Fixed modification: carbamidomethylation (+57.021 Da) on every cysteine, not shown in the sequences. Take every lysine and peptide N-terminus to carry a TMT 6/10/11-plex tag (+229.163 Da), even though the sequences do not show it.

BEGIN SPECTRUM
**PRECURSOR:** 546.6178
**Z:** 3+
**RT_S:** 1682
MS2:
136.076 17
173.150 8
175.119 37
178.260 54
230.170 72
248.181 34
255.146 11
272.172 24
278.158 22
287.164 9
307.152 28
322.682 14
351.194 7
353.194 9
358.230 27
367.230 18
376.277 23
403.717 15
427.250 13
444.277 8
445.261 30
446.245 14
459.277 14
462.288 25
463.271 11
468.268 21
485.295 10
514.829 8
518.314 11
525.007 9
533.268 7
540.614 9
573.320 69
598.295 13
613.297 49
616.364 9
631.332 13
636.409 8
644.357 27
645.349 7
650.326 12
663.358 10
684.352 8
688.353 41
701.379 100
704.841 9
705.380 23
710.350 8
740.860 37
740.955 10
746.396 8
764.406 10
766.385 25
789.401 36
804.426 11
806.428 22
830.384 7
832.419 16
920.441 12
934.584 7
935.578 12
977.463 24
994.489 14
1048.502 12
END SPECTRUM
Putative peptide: GASQAGMTGYGRPR
Probability correct: 99%
Other possibilities: nothing close
Modified residues: only the fixed ones
Precursor mass error: +0.6 ppm
Cleavages seen: 10 of 13
From protein: Transgelin (Tagln, G3IAK1)
Residues: 184-197
Protein's organism: Cricetulus griseus
Peak assignments:
Imm-Y 136.076
y1 175.119
whole tag 230.170
y2-NH3 255.146
y2 272.172
y6 2+ 353.194
b2 358.230
y7 2+ 403.717
b3-H2O 427.250
b3 445.261
y4-NH3 468.268
y4 485.295
y10 2+ 533.268
parent-H2O 3+ 540.614
b4 573.320
a5 616.364
y5-NH3 631.332
b5 644.357
b6-NH3 684.352
y6-NH3 688.353
b6 701.379
y6 705.380
y7-NH3 789.401
a7 804.426
y7 806.428
b7 832.419
y8-NH3 920.441
y9-NH3 977.463
y9 994.489
y10-NH3 1048.502

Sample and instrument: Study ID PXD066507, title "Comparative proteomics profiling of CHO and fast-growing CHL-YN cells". Origin (species): Cricetulus griseus. The sample: tmt channels: CHO-K1-IgG cells, CHL-YN-IgG cells, lung tissue (triplicates); fraction: 12. The digesting enzyme was trypsin. Instrument and fragmentation method: Orbitrap Fusion Lumos, HCD.